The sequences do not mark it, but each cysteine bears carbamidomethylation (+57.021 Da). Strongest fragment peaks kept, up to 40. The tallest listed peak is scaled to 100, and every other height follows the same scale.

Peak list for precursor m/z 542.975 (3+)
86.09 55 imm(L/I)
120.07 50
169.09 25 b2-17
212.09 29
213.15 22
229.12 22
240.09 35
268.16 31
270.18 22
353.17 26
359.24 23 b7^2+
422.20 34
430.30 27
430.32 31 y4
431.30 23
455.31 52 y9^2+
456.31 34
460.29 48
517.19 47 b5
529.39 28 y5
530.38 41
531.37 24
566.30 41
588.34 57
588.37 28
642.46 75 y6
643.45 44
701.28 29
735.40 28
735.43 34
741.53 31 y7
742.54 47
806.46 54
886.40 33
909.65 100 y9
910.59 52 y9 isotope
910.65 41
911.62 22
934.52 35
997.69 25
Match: NAGNCLSPAVIVGLLK via the M+1 peak - fairly confident, 90%; LLTQM[Oxidation]LPPSVAEALK - doubtful, 5%
Different peptides fit this precursor.
Calculated monoisotopic mass: 1624.8971 Da
Backbone bonds with an ion: 6 of 15
Precursor neutral mass: 1625.903 Da (M+1 peak)
Order not shown by the fragments: N1-C5, L6-S7, P8-A9, G13-K16

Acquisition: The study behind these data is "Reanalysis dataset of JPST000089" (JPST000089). The sample was taken from Homo sapiens. Sample details: strain: TIG-120; material: dermal fibroblast cells. Peptides were generated by digestion with trypsin. The mass spectrometer was TripleTOF 5600. Expect fragment mass errors of up to 0.5 m/z.